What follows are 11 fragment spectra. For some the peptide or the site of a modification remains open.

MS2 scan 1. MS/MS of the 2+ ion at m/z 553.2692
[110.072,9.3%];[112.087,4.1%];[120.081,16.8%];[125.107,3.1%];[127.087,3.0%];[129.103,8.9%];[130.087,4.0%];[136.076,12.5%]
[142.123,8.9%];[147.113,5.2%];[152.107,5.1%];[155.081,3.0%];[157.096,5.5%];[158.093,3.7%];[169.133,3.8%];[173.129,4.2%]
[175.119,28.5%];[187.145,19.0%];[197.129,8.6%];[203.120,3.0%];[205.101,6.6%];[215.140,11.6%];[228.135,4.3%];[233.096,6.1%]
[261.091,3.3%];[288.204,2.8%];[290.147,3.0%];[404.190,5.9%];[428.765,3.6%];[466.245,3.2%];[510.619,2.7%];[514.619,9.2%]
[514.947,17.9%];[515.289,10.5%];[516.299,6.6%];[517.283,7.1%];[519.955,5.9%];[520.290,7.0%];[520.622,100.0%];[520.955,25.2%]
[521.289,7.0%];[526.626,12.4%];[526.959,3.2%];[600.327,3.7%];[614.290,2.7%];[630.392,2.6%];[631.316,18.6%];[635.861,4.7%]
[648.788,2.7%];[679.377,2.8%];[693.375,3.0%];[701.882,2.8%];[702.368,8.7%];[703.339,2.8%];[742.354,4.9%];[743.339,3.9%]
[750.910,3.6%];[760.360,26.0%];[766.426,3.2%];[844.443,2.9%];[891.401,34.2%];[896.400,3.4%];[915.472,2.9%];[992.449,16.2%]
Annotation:
ion	m/z
y(1)	175.119
y(2)	290.147
y(3)	404.190
y(5)	631.316
y(6)	760.360
y(7)	891.401
y(8)	992.449
b(2)	215.140
y(1)-NH3	158.093
y(5)-NH3	614.290
y(6)-H2O	742.354
y(6)-NH3	743.339
b(2)-H2O	197.129
a(2)	187.145
imm(R-NH3)	112.087
Sequences that fit:
* ITMQ(deam)NLNDR: 0.50
* LTMQ(deam)NLNDR: 0.50
The I/L forms fit the peaks equally well.

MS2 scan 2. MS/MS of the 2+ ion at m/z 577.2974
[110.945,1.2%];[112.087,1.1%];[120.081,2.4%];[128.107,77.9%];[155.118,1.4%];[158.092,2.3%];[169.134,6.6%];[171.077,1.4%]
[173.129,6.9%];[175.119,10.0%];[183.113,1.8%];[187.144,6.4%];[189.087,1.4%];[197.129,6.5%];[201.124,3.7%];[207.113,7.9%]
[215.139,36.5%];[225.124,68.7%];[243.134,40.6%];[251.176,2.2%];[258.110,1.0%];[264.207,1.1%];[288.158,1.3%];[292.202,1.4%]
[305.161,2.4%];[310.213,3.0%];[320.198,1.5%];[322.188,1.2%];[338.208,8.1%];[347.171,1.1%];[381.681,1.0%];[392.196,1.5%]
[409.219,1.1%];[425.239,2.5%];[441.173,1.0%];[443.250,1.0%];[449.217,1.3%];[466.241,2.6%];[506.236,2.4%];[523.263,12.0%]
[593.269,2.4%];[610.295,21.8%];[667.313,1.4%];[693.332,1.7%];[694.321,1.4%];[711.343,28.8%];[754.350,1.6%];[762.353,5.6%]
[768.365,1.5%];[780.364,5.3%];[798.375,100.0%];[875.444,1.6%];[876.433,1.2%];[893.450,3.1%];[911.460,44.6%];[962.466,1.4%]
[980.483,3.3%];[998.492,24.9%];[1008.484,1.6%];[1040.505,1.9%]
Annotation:
ion	m/z
y(1)	175.119
y(2)	322.188
y(3)	409.219
y(4)	466.241
y(5)	523.263
y(6)	610.295
y(7)	711.343
y(8)	798.375
y(9)	911.460
y(10)	998.492
b(2)	243.134
b(4)	443.250
y(1)-NH3	158.092
y(2)-NH3	305.161
y(3)-NH3	392.196
y(4)-NH3	449.217
y(5)-NH3	506.236
y(6)-NH3	593.269
y(7)-H2O	693.332
y(7)-NH3	694.321
y(7)-H2O++	347.171
y(8)-H2O	780.364
y(9)-H2O	893.450
y(10)-H2O	980.483
b(2)-H2O	225.124
b(3)-H2O	338.208
b(4)-H2O	425.239
a(1)	128.107
a(2)	215.139
int(ST-H2O)	171.077
int(SI-CO)	173.129
int(SI-H2O)	183.113
int(ST)	189.087
int(SI)	201.124
int(SIS)	288.158
imm(R-NH3)	112.087
imm(F)	120.081
Sequences that fit:
* (ac)-ISISTSGGSFR: 0.90
Precursor mass error: +2.4 ppm; Taxon: Homo sapiens

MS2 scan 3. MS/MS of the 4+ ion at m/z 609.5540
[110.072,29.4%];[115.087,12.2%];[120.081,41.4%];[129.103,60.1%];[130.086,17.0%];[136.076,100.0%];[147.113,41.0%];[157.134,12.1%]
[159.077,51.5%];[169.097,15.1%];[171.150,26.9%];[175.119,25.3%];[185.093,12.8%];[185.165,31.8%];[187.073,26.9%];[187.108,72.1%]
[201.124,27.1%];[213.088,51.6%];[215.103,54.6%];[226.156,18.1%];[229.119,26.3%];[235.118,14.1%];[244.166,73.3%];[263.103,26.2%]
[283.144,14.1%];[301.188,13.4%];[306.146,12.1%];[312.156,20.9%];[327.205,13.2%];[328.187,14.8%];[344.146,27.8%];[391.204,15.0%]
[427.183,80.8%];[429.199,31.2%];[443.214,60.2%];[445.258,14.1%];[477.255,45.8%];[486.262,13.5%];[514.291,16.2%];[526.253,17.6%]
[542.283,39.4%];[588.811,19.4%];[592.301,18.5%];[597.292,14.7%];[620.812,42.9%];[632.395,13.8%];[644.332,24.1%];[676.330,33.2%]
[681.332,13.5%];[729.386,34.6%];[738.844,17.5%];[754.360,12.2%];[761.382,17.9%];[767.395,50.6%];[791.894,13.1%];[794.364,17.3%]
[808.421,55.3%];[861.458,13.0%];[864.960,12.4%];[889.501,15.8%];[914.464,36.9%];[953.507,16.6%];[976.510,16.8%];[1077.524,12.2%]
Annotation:
ion	m/z
y(1)	147.113
y(2)	244.166
y(3)	391.204
y(7)++	486.262
y(9)++	592.301
y(10)++	620.812
y(13)++	791.894
b(2)	215.103
b(3)	328.187
b(4)	443.214
b(5)	542.283
b(7)	754.360
y(1)-H2O	129.103
y(1)-NH3	130.086
y(2)-H2O	226.156
y(3)-CH4SO	327.205
y(10)-CH4SO++	588.811
y(11)-NH3++	676.330
a(2)	187.108
a(5)	514.291
int(DVP)	312.156
int(DID)	344.146
int(DVPD)	427.183
int(DVDV)	429.199
int(PDVDV)	526.253
imm(H)	110.072
Sequences that fit:
* VDIDVPDVDVQGPDW(ox)HLKM(ox)PK: 0.65
* VDIDVPDVDVQGPDWH(ox)LKM(ox)PK: 0.05
Too few site-determining ions to place the modification firmly.

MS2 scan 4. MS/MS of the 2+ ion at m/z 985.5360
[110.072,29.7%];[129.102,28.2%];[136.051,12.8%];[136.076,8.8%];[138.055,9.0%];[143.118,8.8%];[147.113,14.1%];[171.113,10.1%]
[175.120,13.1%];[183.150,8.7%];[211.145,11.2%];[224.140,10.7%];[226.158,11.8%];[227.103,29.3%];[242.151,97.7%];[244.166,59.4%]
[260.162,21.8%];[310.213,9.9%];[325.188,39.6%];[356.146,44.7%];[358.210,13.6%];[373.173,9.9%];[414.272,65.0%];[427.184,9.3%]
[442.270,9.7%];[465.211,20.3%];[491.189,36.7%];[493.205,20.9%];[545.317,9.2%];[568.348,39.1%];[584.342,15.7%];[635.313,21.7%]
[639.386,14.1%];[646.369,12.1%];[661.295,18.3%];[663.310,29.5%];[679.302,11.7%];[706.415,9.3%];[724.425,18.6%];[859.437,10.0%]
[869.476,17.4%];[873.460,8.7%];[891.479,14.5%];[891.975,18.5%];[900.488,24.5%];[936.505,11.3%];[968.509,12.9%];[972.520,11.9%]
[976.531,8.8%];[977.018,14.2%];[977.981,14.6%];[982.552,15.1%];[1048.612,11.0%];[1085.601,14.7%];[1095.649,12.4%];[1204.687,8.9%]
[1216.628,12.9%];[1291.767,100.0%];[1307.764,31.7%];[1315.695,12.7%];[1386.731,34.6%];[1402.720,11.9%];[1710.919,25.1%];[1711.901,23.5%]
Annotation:
ion	m/z
y(1)	147.113
y(2)	244.166
y(3)	358.210
y(5)	568.348
y(6)	639.386
y(8)	869.476
y(9)	982.552
y(10)	1095.649
y(12)	1291.767
y(16)++	900.488
b(2)	171.113
b(6)	679.302
b(13)	1402.720
y(1)-H2O	129.102
y(2)-H2O	226.158
y(16)-H2O++	891.479
y(16)-NH3++	891.975
b(6)-H2O	661.295
a(2)	143.118
precursor-H2O++	976.531
precursor-NH3++	977.018
int(PVL)	310.213
int(PLN)	325.188
int(EEHP)	493.205
imm(H)	110.072
Sequences that fit:
* VAP(ox)EEHPVLLTEAPLNPK: 0.35
* VAPEEH(ox)PVLLTEAPLNPK: 0.35
Too few site-determining ions to place the modification firmly.

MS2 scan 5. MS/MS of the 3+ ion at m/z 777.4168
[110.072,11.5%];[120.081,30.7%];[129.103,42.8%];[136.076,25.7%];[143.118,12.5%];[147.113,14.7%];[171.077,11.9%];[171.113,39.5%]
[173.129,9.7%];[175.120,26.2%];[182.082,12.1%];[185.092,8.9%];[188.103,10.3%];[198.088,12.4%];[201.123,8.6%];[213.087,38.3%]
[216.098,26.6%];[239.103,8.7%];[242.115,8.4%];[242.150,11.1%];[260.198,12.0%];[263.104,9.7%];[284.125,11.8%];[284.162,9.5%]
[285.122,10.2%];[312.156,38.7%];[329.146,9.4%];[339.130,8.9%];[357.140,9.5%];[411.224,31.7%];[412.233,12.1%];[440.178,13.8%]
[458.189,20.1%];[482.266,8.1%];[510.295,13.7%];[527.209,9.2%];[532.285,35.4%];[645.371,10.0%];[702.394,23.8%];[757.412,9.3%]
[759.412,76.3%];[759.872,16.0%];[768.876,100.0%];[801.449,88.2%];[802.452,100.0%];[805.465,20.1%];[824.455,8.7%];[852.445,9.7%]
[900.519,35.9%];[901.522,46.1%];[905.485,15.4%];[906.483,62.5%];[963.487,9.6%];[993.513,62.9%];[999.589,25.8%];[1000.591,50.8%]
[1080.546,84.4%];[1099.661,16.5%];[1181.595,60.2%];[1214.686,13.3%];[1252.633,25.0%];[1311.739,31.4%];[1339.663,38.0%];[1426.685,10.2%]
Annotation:
ion	m/z
y(1)	147.113
y(2)	260.198
y(7)	757.412
y(15)++	805.465
y(1)-H2O	129.103
imm(F)	120.081
Sequences that fit:
* GDFDVSVPKVEGTLKGPEVDLK with an M+1 precursor: 0.60

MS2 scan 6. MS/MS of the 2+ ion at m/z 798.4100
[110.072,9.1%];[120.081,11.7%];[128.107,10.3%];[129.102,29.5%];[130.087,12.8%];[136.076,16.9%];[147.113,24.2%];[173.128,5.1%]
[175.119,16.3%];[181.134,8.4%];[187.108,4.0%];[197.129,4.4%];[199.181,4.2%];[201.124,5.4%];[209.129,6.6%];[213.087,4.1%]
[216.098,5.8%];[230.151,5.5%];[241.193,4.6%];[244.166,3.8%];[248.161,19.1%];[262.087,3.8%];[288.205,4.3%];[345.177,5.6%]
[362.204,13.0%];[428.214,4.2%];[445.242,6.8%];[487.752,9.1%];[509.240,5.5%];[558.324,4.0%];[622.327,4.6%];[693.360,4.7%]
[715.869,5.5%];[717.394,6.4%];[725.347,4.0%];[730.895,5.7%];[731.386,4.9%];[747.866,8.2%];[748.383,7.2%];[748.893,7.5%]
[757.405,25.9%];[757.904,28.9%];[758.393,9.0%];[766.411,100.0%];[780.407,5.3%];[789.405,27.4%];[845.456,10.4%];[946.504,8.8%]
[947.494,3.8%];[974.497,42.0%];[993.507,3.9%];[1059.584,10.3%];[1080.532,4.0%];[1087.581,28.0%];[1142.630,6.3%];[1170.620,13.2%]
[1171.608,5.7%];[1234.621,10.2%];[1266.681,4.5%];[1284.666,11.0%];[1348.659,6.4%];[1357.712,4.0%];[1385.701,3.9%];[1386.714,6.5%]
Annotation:
ion	m/z
y(1)	147.113
y(2)	248.161
y(3)	362.204
y(4)	509.240
y(5)	622.327
b(5)	717.394
b(6)	845.456
b(7)	974.497
b(7)++	487.752
b(8)	1087.581
b(9)	1234.621
b(10)	1348.659
y(1)-H2O	129.102
y(1)-NH3	130.087
y(2)-H2O	230.151
y(3)-NH3	345.177
y(4)-CH4SO	445.242
y(5)-CH4SO	558.324
b(9)-CH4SO	1170.620
b(10)-CH4SO	1284.666
b(11)-CH4SO	1385.701
a(1)	128.107
a(2)	241.193
a(7)	946.504
a(8)	1059.584
precursor-CH4SO++	766.411
precursor-H2O++	789.405
imm(Y)	136.076
b(11)-CH4SO iso1	1386.714
Sequences that fit:
* (ac)-LLREYQELM(ox)NTK: 0.60

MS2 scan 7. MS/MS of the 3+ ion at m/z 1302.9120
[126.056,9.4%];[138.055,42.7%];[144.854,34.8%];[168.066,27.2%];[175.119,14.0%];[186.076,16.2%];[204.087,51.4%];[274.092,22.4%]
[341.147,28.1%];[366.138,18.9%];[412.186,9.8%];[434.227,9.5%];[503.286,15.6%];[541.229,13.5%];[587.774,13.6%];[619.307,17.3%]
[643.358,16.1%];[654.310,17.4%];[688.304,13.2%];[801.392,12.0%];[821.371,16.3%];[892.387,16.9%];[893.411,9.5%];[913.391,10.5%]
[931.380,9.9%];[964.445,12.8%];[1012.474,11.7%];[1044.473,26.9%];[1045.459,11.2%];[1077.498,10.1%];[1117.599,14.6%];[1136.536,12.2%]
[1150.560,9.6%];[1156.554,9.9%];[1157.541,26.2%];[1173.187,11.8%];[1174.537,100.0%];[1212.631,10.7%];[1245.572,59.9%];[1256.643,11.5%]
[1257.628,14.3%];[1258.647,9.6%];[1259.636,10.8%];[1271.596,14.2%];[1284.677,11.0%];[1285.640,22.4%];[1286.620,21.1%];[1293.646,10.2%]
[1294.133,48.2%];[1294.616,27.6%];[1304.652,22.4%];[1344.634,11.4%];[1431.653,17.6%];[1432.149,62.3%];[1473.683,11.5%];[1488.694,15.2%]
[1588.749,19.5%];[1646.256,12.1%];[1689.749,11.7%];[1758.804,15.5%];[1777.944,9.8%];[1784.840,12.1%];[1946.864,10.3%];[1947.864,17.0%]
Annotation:
ion	m/z
y(4)	434.227
y(6)	619.307
y(8)	821.371
y(9)	892.387
y(11)	1077.498
y(12)	1174.537
y(12)++	587.774
y(13)	1245.572
y(14)	1344.634
y(15)	1473.683
y(28)++	1431.653
b(10)	931.380
int(PGAD)	341.147
int(PGADA)	412.186
int(PGADAE)	541.229
y(28)++ iso1	1432.149
Sequences that fit:
* STDSPGADAELPESAARDDAVFDDEVAPNAASDNASAEK with an M+1 precursor: 0.90
Taxon: Homo sapiens

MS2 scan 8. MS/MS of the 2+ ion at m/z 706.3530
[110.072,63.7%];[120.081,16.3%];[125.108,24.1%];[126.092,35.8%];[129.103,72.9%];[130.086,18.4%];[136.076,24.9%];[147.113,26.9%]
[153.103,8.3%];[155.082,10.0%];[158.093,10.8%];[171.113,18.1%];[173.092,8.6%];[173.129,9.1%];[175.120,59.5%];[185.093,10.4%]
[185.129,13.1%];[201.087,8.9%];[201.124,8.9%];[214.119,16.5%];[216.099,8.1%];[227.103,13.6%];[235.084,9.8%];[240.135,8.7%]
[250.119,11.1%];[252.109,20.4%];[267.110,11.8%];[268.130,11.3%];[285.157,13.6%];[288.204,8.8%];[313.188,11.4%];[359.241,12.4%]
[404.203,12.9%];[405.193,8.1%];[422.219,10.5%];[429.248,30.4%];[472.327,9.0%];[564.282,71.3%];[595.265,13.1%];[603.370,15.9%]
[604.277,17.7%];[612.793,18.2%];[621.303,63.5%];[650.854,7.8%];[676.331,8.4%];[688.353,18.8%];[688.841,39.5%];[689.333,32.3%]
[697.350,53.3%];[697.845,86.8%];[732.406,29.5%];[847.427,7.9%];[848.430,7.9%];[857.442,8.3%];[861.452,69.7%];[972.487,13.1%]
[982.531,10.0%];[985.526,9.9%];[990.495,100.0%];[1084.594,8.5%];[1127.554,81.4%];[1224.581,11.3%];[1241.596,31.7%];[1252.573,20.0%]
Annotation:
ion	m/z
y(1)	175.120
y(2)	288.204
y(3)	359.241
y(4)	472.327
y(5)	603.370
y(6)	732.406
y(7)	861.452
y(8)	990.495
y(9)	1127.554
y(9)++	564.282
y(10)	1241.596
y(10)++	621.303
b(1)	171.113
b(2)	285.157
b(3)	422.219
y(1)-NH3	158.093
y(8)-H2O	972.487
y(10)-NH3	1224.581
y(10)-NH3++	612.793
b(2)-NH3	268.130
b(3)-H2O	404.203
b(3)-NH3	405.193
precursor-H2O++	697.350
precursor-NH3++	697.845
int(LA)	185.129
int(NH)	252.109
int(HE)	267.110
imm(H)	110.072
Sequences that fit:
* (ac)-KNHEEEMLALR: 0.90
Precursor mass error: -0.8 ppm; Taxon: Homo sapiens

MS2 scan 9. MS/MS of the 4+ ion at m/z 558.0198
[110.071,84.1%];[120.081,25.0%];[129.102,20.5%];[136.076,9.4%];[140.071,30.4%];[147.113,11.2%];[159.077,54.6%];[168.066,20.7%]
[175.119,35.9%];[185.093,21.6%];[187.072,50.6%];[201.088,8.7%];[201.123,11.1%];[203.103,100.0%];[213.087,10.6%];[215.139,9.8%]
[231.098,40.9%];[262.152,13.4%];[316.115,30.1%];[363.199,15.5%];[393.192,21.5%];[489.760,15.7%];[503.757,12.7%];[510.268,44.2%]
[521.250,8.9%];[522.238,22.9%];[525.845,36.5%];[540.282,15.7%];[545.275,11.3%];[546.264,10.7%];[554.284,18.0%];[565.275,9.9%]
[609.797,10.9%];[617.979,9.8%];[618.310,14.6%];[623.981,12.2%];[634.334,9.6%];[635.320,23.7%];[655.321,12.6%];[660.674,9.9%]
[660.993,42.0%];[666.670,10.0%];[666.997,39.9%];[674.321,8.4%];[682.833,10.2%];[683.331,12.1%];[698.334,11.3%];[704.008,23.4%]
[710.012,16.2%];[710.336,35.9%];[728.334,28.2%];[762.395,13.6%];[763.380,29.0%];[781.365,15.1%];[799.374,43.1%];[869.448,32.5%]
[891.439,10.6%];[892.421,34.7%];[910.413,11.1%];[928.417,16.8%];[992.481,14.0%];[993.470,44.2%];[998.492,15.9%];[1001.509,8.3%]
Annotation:
ion	m/z
y(1)	175.119
y(2)	262.152
y(3)	393.192
y(4)	522.238
y(5)	635.320
y(6)	763.380
y(7)	892.421
y(8)	993.470
y(16)+++	623.981
y(17)+++	666.997
y(18)+++	710.012
b(2)	231.098
b(2)-H2O	213.087
b(11)-H2O++	609.797
a(2)	203.103
imm(H)	110.071
Sequences that fit:
* TEELNREVAGHTEQLQ(deam)MSR: 0.45
* TEELN(deam)REVAGHTEQLQMSR: 0.40
* TEELNREVAGHTEQ(deam)LQMSR: 0.10
Too few site-determining ions to place the modification firmly.
Taxon: Homo sapiens

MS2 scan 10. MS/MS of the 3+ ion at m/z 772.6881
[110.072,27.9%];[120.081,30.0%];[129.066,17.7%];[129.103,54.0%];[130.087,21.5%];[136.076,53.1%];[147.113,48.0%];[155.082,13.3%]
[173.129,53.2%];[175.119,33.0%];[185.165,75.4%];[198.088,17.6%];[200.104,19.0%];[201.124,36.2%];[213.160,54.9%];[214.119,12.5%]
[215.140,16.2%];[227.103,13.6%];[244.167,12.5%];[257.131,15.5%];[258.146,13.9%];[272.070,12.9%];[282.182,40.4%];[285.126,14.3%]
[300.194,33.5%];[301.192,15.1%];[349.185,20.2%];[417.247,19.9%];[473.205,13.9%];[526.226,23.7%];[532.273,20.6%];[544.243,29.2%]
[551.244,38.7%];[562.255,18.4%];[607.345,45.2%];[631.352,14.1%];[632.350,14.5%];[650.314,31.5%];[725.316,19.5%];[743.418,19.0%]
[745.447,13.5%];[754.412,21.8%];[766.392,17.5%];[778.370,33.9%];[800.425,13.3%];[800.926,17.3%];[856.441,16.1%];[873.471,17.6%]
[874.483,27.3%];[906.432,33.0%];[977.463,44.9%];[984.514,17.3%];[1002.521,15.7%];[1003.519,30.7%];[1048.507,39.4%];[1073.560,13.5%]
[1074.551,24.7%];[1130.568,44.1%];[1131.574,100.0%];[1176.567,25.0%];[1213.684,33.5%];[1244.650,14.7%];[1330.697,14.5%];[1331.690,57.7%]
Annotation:
ion	m/z
y(1)	175.119
y(3)	349.185
y(5)	551.244
y(6)	650.314
y(7)	778.370
y(8)	906.432
y(9)	977.463
y(10)	1048.507
y(11)	1176.567
b(5)	562.255
b(6)	725.316
b(2)-H2O	285.126
b(4)-H2O	473.205
b(5)-H2O	544.243
imm(Y)	136.076
Sequences that fit:
* (ac)-M(ox)LSTAYEQSAQAAQQVSDSSR: 0.85
Precursor mass error: +3.8 ppm; Taxon: Homo sapiens

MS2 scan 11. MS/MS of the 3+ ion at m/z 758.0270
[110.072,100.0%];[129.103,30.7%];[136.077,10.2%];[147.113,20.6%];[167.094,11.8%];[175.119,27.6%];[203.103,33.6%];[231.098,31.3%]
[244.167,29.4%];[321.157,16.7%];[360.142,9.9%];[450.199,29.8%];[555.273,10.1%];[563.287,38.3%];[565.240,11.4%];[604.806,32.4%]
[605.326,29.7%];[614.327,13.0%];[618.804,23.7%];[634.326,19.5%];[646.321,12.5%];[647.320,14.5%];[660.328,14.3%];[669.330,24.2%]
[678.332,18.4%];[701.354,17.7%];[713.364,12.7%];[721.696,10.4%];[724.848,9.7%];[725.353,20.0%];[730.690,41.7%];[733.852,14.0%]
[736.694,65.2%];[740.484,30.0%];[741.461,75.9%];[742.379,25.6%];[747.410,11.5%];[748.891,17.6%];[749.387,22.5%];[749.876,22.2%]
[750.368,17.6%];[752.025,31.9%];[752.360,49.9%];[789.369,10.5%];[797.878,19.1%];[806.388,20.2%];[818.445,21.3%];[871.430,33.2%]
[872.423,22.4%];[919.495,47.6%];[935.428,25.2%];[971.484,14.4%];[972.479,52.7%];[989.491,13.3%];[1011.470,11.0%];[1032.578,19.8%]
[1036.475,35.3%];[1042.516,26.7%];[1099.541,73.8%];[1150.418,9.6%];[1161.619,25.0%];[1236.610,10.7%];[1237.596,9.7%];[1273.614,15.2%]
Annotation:
ion	m/z
y(1)	175.119
y(4)	565.240
y(5)	678.332
y(6)	806.388
y(7)	935.428
y(8)	1036.475
b(2)	231.098
b(3)	360.142
b(7)	872.423
b(8)	971.484
b(9)	1042.516
b(10)	1099.541
b(11)	1236.610
b(11)++	618.804
b(12)++	669.330
b(13)++	733.852
b(14)++	797.878
y(5)-CH4SO	614.327
y(7)-CH4SO	871.430
y(8)-CH4SO	972.479
y(11)-CH4SO	1237.596
b(6)-H2O	725.353
b(12)-H2O++	660.328
b(13)-H2O++	724.848
a(2)	203.103
precursor-CH4SO+++	736.694
precursor-H2O+++	752.025
precursor-NH3+++	752.360
imm(H)	110.072
Sequences that fit:
* TEELNREVAGHTEQLQM(ox)S(fo)R: 0.85
Precursor mass error: +1.8 ppm; Taxon: Homo sapiens

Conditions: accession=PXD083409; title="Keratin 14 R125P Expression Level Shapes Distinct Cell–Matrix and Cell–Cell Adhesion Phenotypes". The specimen is from Homo sapiens. Conditions of this sample: material: integrin adhesion complexes from keratinocytes; time: 72 h culture; extract: DTBP-crosslinked integrin adhesion complex isolation, in-gel trypsin digestion. Enzymatic digestion was performed using trypsin. The mass spectrometer was Q Exactive HF.